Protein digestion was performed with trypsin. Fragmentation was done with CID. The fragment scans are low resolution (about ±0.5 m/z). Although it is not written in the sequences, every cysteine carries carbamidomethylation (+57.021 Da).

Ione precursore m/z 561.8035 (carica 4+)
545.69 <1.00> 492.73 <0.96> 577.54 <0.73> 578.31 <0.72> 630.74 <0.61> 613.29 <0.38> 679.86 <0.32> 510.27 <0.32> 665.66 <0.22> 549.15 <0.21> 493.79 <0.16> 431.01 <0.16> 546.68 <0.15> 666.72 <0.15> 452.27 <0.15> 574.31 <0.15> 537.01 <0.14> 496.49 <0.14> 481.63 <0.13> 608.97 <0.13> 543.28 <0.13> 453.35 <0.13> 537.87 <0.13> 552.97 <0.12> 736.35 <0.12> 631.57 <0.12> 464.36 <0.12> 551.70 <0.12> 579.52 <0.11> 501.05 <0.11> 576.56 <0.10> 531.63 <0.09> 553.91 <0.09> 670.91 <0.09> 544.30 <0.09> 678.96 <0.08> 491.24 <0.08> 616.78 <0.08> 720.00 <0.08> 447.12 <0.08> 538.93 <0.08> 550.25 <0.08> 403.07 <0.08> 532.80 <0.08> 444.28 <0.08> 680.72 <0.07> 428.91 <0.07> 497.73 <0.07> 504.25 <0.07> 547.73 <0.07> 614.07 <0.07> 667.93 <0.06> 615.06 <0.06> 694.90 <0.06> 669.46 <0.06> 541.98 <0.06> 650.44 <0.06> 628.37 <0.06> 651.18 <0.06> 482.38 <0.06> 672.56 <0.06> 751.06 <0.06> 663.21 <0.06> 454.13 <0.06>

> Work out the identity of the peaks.
- y9++, 492.73
- y12++, 613.29
- b10++, 510.27
- b11++, 545.69
- b13++, 630.74

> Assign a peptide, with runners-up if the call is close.
#1 GIGHAIVEELAGLGAIVHTCAR, 99%

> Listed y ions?
y9 and y12.

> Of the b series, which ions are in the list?
b10, b11 and b13.

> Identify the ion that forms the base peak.
Ion b11++ is the peak at m/z 545.69: the first 11 residues (GIGHAIVEELA), charge 2+.

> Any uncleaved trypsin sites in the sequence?
No.